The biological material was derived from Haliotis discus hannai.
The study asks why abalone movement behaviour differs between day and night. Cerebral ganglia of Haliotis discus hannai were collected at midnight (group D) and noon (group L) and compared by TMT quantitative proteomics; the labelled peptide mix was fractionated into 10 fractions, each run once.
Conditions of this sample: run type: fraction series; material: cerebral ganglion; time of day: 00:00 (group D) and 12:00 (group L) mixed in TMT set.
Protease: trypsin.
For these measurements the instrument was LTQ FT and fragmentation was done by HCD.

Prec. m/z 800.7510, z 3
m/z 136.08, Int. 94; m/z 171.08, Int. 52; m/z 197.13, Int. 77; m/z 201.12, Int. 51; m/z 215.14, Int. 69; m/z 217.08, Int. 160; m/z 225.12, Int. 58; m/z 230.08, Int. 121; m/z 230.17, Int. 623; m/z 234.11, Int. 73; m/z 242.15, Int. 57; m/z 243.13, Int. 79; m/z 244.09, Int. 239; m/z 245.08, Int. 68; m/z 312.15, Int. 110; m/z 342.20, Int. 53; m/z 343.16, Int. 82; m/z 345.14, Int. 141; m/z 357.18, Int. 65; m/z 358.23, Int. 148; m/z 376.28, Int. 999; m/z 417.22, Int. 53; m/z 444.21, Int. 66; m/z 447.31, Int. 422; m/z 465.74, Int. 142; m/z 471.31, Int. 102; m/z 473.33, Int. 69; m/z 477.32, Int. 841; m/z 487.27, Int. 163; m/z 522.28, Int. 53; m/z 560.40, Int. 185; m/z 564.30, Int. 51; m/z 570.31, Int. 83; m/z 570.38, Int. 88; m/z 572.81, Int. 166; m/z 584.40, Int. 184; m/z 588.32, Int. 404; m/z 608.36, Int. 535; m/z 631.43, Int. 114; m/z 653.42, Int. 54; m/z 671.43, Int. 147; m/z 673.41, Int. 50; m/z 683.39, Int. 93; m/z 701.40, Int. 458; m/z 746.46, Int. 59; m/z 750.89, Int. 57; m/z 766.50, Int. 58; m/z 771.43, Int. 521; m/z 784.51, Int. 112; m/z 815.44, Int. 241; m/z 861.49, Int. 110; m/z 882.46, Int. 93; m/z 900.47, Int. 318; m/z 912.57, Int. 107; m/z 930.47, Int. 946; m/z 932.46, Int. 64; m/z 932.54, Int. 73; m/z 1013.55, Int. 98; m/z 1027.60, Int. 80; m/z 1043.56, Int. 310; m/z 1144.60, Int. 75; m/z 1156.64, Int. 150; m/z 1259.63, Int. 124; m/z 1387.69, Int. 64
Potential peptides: {"(+229.16)-QETINDLTDQLEYMTK(+229.16)": 0.99}
Formula: C98[13C]8H172N22[15N]2O36S
Calculated mass: 2399.2296 Da
Explained intensity: 73%
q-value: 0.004
Source protein: Paramyosin (A0A286QYA2)
Residues: 119-134
Termini: one end was not made by the enzyme
Annotated peaks:
136.08 → Y immonium
197.13 → int. TI-H2O
215.14 → int. TI
217.08 → int. TD
225.12 → int. LE-H2O
230.08 → int. ND
230.17 → cleaved tag
242.15 → int. QL
243.13 → int. LE
244.09 → int. DQ
343.16 → int. IND
345.14 → int. TDQ
357.18 → int. DQL
358.23 → b1
376.28 → y1
444.21 → int. TIND
477.32 → y2
487.27 → b2
570.31 → b3-H2O
588.32 → b3
608.36 → y3
673.41 → a4
683.39 → b4-H2O
701.40 → b4
771.43 → y4
815.44 → b5
882.46 → y5-H2O
900.47 → y5
930.47 → b6
1013.55 → y6
1043.56 → b7
1144.60 → b8
1259.63 → b9
1387.69 → b10